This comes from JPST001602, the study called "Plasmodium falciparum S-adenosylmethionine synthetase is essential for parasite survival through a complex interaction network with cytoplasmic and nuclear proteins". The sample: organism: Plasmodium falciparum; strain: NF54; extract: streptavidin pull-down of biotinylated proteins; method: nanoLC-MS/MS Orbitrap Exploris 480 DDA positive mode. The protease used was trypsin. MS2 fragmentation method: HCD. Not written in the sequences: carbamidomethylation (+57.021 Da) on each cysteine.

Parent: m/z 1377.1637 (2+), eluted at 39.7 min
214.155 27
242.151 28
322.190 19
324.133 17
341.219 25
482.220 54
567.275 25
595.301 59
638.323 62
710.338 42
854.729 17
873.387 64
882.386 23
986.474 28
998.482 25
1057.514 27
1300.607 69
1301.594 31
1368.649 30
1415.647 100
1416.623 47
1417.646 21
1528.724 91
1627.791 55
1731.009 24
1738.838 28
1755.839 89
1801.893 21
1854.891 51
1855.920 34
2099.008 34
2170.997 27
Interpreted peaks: 322.190 -> y_2 +FR; 482.220 -> y_3 +C; 595.301 -> y_4 +I; 710.338 -> y_5 +D; 873.387 -> y_6 +Y; 986.474 -> y_7 +L; 1057.514 -> y_8 +A; 1300.607 -> y_10 +NE; 1415.647 -> y_11 +D; 1528.724 -> y_12 +I; 1627.791 -> y_13 +V; 1755.839 -> y_14 +Q; 1854.891 -> y_15 +V; 2099.008 -> y_17 +DE; 242.151 -> b_2 +QL; 341.219 -> b_3 +V; 998.482 -> b_9; 1738.838 -> y_14-NH3; 567.275 -> b_5-NH3; 638.323 -> b_6-NH3; 882.386 -> b_8-NH3; 214.155 -> a_2; 1368.649 -> p-NH3++
Possible identities:
1) QLVENADEVQVIDNEALYDICFR (99%)
Modified residues: only the fixed ones; Calculated mass: 2752.3014 Da; Precursor error: +4.2 ppm; Intensity explained: 82%; Cleavages seen: 16 of 22; Observed mass: 2752.313 Da; Specificity: one end was not made by the enzyme; Order taken from the database: Q1-L2, E4-A6, D7-E8, N14-E15, F22-R23